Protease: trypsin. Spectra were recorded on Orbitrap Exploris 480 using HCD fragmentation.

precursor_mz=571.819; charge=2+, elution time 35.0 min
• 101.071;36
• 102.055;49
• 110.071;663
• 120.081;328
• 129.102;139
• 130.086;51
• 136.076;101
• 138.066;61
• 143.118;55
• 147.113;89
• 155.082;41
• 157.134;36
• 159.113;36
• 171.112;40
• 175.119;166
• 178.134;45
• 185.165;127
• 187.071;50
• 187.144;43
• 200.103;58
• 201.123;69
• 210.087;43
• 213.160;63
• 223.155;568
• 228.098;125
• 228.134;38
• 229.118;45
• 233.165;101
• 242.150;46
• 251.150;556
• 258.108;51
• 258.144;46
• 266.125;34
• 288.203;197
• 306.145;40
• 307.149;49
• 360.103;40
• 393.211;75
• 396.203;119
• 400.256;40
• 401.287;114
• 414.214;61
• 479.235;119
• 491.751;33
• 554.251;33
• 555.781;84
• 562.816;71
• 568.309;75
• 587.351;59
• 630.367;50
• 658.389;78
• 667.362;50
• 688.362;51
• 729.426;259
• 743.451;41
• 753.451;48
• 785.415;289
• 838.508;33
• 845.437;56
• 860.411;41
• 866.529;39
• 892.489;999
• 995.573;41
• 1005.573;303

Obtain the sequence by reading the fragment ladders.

The neutral mass calculated from the precursor m/z 571.819 and charge 2+ is 1141.623 Da.

In the y series, reading runs from the C-terminus and begins at water plus a proton (19.018):
y1 175.119: +156.101 = R
y2 288.203: +113.084 = L/I
y3 401.287: +113.084 = L/I
y ion 587.351: +186.064 = possibly W, or A + D, or E + G (order not shown)
y ion 658.389: +71.038 = A
y ion 729.426: +71.037 = A
y ion 892.489: +163.063 = Y
y ion 1005.573: +113.084 = L/I
Intact peptide (MH+) less the final y ion: 137.06 = H

b ladder as read from the N-terminus, with a proton (1.007) as the base:
b2 251.150: +250.143 = possibly H + L/I (order not shown)
b3 414.214: +163.064 = Y

Putting the steps together: HLYAA<gap 186.064>LLR. This is not a full sequence. L = Leu or Ile.

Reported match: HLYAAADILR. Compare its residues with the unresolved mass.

186.064 Da is AD, whose residues add up to 186.064.
The peptide's calculated mass is 1141.624 Da.

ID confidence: near certain
Peak identities:
* 175.12 = y1
* 288.20 = y2
* 401.29 = y3
* 587.35 = y5
* 658.39 = y6
* 729.43 = y7
* 892.49 = y8
* 1005.57 = y9
* 251.15 = b2
* 414.21 = b3
* 396.20 = b3-H2O
* 223.16 = a2
* 562.82 = precursor-H2O 2+
* 187.07 = internal AD
* 201.12 = internal DI-CO
* 229.12 = internal DI
* 258.11 = internal AAD
* 306.15 = internal YAA
* 110.07 = imm(H)
* 136.08 = imm(Y)